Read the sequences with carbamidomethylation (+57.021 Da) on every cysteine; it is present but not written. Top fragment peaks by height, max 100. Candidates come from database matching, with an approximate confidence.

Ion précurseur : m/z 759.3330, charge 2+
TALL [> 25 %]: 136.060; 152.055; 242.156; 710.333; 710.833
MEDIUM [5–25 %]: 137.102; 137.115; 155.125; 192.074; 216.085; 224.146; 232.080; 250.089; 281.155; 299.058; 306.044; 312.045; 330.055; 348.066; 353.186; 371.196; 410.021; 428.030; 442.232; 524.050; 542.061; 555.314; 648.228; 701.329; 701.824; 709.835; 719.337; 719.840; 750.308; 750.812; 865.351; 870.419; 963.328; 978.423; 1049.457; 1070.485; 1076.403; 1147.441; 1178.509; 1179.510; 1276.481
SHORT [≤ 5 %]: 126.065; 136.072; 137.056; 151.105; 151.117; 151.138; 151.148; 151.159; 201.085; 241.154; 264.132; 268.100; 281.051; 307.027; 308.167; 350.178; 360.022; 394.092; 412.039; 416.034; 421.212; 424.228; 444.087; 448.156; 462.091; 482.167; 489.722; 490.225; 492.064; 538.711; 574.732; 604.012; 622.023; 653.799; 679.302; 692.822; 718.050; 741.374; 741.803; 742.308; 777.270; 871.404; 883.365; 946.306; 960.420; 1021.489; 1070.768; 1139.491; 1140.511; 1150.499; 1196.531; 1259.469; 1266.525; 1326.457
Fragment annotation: 155.125 [y1 +K[Label:13C(6)15N(2)]], 242.156 [y2 +S], 371.196 [y3 +E], 442.232 [y4 +A], 555.314 [y5 +L], 741.374 [y7 +GE], 870.419 [y8 +E], 1070.485 [y10 +AE], 281.155 [b2 +NR[Label:13C(6)15N(4)]], 448.156 [b3 +S[Phospho]], 648.228 [b5 +AE], 777.270 [b6 +E], 963.328 [b8 +GE], 482.167 [b8^2], 1076.403 [b9 +L], 538.711 [b9^2], 1147.441 [b10 +A], 1276.481 [b11 +E], 137.115 [y1-H2O], 224.146 [y2-H2O], 353.186 [y3-H2O], 424.228 [y4-H2O], 264.132 [b2-NH3], 350.178 [b3-H3PO4], 421.212 [b4-H3PO4], 679.302 [b6-H3PO4], 865.351 [b8-H3PO4], 946.306 [b8-NH3], 978.423 [b9-H3PO4], 489.722 [b9-H3PO4^2], 1178.509 [b11-H3PO4], 1259.469 [b11-NH3], 710.333 [precursor-H3PO4^2], 750.308 [precursor-H2O^2], 750.812 [precursor-NH3^2], 490.225 [b9-H3PO4^2 13C], 710.833 [precursor-H3PO4^2 13C], 1179.510 [b11-H3PO4 13C]
Putative peptide: NR[Label:13C(6)15N(4)]S[Phospho]AEEGELAESK[Label:13C(6)15N(2)]
Confidence in the match: very high
Could also be: none
Modifications: a heavy SILAC label on R2, phosphorylation on S3 and a heavy SILAC label on K13
Theoretical neutral mass: 1516.6525 Da
Precursor mass error: -0.7 ppm
Bonds covered: 9 of 12
Organism: Homo sapiens

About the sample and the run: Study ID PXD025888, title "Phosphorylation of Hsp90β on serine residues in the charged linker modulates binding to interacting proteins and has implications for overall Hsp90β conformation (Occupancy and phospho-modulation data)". The sample originates from Homo sapiens. The experiment used Orbitrap Fusion as its mass spectrometer.